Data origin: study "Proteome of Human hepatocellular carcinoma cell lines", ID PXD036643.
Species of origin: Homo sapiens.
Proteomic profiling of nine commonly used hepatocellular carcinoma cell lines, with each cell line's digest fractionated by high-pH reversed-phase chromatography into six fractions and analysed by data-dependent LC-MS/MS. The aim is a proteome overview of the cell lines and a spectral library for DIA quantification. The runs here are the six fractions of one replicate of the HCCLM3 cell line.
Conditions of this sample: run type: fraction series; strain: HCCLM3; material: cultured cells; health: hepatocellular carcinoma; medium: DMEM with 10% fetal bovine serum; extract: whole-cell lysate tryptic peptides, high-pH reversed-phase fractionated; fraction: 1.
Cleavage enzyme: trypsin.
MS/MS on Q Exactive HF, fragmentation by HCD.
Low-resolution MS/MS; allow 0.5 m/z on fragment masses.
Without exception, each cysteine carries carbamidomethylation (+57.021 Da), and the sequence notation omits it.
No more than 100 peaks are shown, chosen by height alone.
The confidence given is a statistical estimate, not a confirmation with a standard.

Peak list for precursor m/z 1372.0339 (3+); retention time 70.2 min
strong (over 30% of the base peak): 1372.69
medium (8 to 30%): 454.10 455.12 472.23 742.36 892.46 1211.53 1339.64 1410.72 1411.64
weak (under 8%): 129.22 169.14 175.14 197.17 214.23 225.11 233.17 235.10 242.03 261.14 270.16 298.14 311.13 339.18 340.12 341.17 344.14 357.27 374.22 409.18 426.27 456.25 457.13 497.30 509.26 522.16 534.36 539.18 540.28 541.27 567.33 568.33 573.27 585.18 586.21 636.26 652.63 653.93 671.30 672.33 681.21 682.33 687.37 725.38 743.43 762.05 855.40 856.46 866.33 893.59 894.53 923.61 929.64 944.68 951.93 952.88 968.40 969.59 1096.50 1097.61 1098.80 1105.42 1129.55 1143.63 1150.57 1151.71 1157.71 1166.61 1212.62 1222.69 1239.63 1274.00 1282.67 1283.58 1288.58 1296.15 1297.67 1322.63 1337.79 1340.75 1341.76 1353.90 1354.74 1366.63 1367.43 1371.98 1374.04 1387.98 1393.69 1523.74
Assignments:
mz,ion
175.14,y1
374.22,y3
534.36,y4
671.30,y5
742.36,y6
855.40,y7
968.40,y8
1097.61,y9
1211.53,y10
1339.64,y11
1410.72,y12
1523.74,y13
892.46,y15²⁺
1105.42,y18²⁺
242.03,b2
357.27,b3
472.23,b4
585.18,b5
1297.67,b12
1296.15,b23²⁺
1393.69,y12-NH3
225.11,b2-NH3
339.18,b3-H2O
340.12,b3-NH3
567.33,b5-H2O
214.23,a2
672.33,y5+i
743.43,y6+i
969.59,y8+i
1098.80,y9+i
1212.62,y10+i
1340.75,y11+i
1411.64,y12+i
ID: QIDDILSVASVRPAVLQVECHPYLAQNELIAHCQAR, 99%
Molecular formula: C178H289N53O55S2 | Calculated monoisotopic mass: 4113.0888 Da | Matched intensity: 35% | Protein: Aldo-keto reductase family 1 member A1 (AKR1A1, P14550) | Residues: 168-203 | Taxon: Homo sapiens | Precursor neutral mass: 4113.080 Da | Stretches of unproven order: Q1-I2, L6-R12, P13-V18, E19-H21, P22-Y23, Q34-A35